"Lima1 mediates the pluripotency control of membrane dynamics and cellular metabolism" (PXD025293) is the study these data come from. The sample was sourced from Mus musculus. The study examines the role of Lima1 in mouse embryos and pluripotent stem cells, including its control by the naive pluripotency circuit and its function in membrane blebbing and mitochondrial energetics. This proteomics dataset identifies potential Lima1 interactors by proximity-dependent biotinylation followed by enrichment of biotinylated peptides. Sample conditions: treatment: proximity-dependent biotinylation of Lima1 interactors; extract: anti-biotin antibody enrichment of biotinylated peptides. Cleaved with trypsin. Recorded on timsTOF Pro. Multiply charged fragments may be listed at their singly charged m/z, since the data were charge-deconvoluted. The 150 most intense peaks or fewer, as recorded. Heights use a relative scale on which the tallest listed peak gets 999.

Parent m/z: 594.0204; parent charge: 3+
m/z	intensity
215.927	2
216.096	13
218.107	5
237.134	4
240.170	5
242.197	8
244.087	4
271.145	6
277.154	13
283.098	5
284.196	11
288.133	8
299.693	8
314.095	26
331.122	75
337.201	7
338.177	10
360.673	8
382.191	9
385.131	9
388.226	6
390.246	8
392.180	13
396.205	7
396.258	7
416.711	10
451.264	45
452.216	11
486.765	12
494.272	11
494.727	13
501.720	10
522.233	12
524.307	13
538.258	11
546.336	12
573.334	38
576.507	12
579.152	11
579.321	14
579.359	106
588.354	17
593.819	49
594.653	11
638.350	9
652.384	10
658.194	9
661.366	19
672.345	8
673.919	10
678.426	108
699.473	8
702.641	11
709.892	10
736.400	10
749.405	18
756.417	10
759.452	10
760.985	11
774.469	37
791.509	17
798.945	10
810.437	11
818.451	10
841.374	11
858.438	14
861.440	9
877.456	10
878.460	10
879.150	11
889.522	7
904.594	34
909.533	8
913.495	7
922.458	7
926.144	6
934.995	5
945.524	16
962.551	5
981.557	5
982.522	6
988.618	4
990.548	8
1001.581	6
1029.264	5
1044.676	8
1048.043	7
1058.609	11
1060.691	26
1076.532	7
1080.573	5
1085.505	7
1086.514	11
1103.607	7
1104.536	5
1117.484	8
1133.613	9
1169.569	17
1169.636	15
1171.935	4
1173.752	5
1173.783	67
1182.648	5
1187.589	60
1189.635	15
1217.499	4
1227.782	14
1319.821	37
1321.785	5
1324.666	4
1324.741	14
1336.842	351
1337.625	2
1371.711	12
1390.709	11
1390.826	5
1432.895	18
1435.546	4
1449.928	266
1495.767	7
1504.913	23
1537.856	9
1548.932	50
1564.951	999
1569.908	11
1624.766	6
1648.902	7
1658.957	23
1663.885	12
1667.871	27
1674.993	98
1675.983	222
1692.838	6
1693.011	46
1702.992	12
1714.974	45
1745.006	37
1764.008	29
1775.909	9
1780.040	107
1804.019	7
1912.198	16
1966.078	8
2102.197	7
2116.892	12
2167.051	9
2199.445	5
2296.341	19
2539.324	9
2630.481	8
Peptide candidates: {"SQDIYLRLLVKLYR": "99%"}
PTMs: none | Molecular formula: C83H138N22O21 | Mass error: -0.7 ppm | Explained intensity: 67% | Bond coverage: 12 of 13 | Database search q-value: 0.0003 | Protein: Large ribosomal subunit protein eL18 (Rpl18, P35980) | Location: 20-33
Peaks accounted for: 1564.95: y12 | 1336.84: y10 | 1449.93: y11 | 1675.98: y13-NH3 | 678.43: y5 | 1780.04: precursor | 579.36: y4 | 1674.99: y13-H2O | 331.12: b3 | 1173.78: y9 | 1693.01: y13 | 451.26: y3 | 1319.82: y10-NH3 | 774.47: y12-NH3^2 | 904.59: y7 | 1060.69: y8 | 314.10: b3-NH3 | 1432.90: y11-NH3 | 791.51: y6 | 858.44: b7-H2O | 277.15: int(IY) | 216.10: b2 | 392.18: int(DIY) | 546.34: int(IYLR) | 486.77: b8-NH3^2 | 338.18: y2 | 396.26: y6^2